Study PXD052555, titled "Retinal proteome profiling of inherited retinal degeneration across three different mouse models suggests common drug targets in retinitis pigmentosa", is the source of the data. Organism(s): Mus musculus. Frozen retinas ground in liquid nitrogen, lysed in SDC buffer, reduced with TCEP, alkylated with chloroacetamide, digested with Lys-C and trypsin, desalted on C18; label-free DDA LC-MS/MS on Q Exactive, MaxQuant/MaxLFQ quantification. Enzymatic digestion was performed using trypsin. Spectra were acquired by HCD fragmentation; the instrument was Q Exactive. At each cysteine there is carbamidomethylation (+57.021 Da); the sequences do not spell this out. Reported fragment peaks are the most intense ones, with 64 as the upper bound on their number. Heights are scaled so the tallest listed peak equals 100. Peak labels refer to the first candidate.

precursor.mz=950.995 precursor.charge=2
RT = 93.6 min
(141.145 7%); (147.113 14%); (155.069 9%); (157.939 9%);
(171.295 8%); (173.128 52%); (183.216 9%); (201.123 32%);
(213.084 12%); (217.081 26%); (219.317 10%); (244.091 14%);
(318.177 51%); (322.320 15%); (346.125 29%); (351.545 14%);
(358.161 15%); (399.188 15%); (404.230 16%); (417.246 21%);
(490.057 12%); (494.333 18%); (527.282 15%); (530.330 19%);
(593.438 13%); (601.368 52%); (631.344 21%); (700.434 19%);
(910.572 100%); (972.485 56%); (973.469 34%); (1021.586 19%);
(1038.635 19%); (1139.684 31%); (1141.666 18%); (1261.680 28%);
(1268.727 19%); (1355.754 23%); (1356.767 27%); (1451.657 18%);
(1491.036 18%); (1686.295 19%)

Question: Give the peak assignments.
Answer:
m/z 147.113: y1
m/z 318.177: y3
m/z 417.246: y4
m/z 530.330: y5
m/z 601.368: y6
m/z 700.434: y7
m/z 910.572: y9
m/z 1038.635: y10
m/z 1139.684: y11
m/z 1268.727: y12
m/z 1355.754: y13
m/z 201.123: b2
m/z 399.188: b4-H2O
m/z 173.128: a2
m/z 217.081: int. SE
m/z 346.125: int. SEE
m/z 494.333: int. PLVAL
m/z 1356.767: y13 isotope

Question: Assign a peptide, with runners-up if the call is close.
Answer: TVSEESETQPLVALVGNK
Match probability: 0.99

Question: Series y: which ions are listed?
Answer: y1, y3, y4, y5, y6, y7, y9, y10, y11, y12 and y13.

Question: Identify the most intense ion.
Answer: m/z 910.572 is due to y9, that is, the last 9 residues (PLVALVGNK), charge 1+.

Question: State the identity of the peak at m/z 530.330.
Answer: Peak m/z 530.330 -> y5: the last 5 residues (LVGNK), charge 1+.